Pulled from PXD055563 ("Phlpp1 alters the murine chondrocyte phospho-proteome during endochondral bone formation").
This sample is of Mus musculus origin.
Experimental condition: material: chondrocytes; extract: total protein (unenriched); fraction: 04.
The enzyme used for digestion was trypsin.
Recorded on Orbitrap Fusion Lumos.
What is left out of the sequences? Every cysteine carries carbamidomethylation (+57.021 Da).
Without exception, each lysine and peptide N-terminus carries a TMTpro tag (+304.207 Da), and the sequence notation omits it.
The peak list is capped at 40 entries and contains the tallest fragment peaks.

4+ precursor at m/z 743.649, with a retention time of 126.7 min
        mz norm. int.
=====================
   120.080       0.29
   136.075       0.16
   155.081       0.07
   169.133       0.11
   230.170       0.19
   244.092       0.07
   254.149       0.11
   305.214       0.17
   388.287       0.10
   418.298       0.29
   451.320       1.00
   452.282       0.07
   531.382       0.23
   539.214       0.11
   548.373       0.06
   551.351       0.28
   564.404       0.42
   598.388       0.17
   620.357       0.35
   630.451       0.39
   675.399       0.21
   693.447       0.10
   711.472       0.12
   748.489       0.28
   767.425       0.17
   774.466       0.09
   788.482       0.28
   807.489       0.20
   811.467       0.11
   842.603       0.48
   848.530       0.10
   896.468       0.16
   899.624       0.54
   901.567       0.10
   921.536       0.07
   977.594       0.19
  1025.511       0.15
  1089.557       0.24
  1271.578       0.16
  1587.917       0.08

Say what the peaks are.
{"451.320": "y1+", "598.388": "y2+", "711.472": "y3+", "848.530": "y4+", "1587.917": "y11+", "620.357": "b3+", "767.425": "b4+", "896.468": "b5+", "1025.511": "b6+", "1271.578": "b8+", "120.080": "imm(F)", "305.214": "tag ion"}

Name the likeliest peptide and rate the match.
* SVEFEEMDILDQAALQHLFK [0.99]

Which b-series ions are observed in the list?
b3, b4, b5, b6 and b8.

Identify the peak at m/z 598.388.
The ion y2+ gives the peak at m/z 598.388; it corresponds to the last 2 residues (FK), charge 1+.

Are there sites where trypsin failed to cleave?
No missed cleavages.

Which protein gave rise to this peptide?
UDP-glucose 4-epimerase (Gale, Q8R059), residues 58 to 77.